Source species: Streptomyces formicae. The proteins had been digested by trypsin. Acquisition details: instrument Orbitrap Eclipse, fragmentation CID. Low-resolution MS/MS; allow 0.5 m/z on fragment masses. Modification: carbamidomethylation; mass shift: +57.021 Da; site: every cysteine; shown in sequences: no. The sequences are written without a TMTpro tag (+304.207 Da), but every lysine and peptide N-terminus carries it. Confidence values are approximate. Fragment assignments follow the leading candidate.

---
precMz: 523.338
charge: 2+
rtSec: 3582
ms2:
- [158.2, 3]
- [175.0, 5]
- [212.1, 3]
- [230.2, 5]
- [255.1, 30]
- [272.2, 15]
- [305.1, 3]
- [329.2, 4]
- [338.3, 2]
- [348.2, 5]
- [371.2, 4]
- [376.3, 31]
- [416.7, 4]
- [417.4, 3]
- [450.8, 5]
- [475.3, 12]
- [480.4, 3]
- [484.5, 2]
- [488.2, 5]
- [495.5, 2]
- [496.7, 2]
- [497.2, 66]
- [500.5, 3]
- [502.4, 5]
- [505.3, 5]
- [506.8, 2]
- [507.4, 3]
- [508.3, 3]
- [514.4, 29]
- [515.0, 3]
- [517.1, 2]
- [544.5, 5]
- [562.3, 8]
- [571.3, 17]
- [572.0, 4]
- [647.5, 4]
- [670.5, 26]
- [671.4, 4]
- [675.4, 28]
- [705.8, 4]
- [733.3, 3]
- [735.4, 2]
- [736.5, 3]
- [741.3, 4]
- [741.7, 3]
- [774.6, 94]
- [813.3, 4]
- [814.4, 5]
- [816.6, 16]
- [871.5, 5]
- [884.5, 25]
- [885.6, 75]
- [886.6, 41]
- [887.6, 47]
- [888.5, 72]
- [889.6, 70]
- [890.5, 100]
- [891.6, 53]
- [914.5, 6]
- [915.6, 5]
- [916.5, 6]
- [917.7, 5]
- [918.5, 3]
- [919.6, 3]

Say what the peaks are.
175.0 = y1 +R, 272.2 = y2 +P, 371.2 = y3 +V, 571.3 = y5 +SI, 670.5 = y6 +V, 376.3 = b1 +A, 475.3 = b2 +V, 562.3 = b3 +S, 675.4 = b4 +I, 774.6 = b5 +V, 871.5 = b6 +P, 158.2 = y1-NH3, 255.1 = y2-NH3, 348.2 = a1, 514.4 = precursor-H2O(2+), 671.4 = y6 iso1

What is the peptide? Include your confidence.
* AVSIVPR - 99%

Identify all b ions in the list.
b1, b2, b3, b4, b5 and b6.

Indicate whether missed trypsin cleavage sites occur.
It has none.